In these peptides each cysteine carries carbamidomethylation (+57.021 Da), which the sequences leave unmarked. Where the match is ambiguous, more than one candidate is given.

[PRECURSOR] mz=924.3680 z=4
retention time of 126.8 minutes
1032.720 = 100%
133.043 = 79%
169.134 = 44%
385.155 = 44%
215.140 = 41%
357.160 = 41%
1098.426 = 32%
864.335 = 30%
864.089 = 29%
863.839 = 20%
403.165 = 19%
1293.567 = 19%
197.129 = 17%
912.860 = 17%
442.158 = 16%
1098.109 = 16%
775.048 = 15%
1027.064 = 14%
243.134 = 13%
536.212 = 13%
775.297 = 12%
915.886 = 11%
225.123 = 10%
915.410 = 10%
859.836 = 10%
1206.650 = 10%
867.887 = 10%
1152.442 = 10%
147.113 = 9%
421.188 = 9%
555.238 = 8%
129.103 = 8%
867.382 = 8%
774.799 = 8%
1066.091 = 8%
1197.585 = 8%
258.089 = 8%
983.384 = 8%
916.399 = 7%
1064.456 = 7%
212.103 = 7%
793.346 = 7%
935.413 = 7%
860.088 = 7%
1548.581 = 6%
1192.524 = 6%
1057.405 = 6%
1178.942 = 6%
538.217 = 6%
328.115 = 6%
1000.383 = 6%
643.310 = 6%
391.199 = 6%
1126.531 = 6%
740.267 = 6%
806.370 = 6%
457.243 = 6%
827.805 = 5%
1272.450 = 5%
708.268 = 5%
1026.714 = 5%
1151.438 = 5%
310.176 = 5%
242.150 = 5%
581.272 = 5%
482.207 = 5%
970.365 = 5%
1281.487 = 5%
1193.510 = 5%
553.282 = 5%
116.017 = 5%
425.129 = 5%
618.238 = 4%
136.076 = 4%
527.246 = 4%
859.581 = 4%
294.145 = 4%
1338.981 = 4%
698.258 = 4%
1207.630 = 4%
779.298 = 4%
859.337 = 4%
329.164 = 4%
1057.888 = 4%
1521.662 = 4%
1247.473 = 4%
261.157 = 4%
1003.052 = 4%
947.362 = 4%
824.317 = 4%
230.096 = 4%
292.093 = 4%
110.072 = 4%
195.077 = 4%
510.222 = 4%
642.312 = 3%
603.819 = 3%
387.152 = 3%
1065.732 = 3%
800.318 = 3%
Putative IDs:
#1 EICPVPCSEEHGTCVDGLCVCHDGFAGDDCNK (99%)
Theoretical neutral mass: 3693.4357 Da | Precursor mass error: +1.9 ppm | Matched intensity: 57% | Protein: Tenascin (TNC, P24821) | Protein's organism: Homo sapiens | Neutral mass: 3693.443 Da | Residues whose order the peaks leave open: E1-I2, C7-E10, G12-V15, G17-L18, C19-V20, G24-F25, G27-D28
Assigned peaks: imm. H 110.072; y_1-H2O 129.103; imm. C(cam) 133.043; y_1 147.113; a_2 215.140; b_2-H2O 225.123; b_2 243.134; y_2 261.157; internal CPV 357.160; b_3-H2O 385.155; b_3 403.165; y_3 421.188; b_4-H2O 482.207; y_4 536.212; b_5-H2O 581.272; y_11^2+ 618.238; y_12^2+ 698.258; y_6 708.268; internal PCSEEH 740.267; y_7 779.298; y_14^2+ 827.805; y_30^4+ 863.839; y_30^4+ iso1 864.089; y_30^4+ iso2 864.335; y_16^2+ 912.860; y_17^2+ 970.365; y_9 983.384; y_26^3+ 1000.383; y_27^3+ 1032.720; y_28^3+ 1065.732; y_29^3+ 1098.109; y_10 1098.426; y_30^3+ 1151.438; y_21^2+ 1178.942; y_22^2+ 1247.473; y_27^2+ 1548.581

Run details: Species sampled: Homo sapiens. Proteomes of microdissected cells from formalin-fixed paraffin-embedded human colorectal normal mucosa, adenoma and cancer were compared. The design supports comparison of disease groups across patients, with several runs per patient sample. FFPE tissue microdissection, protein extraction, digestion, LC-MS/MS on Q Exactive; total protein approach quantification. The sample: material: colorectal tissue, microdissected cells (FFPE); clinical group: adenoma. Proteolysis: trypsin. Fragmented by HCD.